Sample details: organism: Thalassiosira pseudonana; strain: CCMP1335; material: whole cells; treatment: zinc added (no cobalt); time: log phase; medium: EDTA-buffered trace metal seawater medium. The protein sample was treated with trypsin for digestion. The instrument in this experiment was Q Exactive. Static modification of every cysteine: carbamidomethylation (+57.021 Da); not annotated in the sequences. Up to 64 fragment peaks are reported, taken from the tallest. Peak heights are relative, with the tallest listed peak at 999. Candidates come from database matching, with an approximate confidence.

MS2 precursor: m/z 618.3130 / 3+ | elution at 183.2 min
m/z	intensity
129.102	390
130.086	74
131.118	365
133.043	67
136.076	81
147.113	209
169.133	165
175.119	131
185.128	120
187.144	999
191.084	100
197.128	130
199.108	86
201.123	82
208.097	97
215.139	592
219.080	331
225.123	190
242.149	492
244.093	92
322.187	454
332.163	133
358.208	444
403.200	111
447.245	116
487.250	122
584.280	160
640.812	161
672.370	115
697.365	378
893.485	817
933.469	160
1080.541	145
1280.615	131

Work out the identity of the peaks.
y1 +K 147.11
y3 +PN 358.21
y4 +E 487.25
y6 +GK 672.37
y8 +FN 933.47
y9 +F 1080.54
y11 +AE 1280.62
y11^2+ 640.81
y12^2+ +L 697.37
b2 +IQ 242.15
y1-H2O 129.10
y1-NH3 130.09
b2-NH3 225.12
int SML 332.16
int SMLA 403.20

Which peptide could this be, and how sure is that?
IQSMLAEFFNGKEPNK
Match probability: 0.99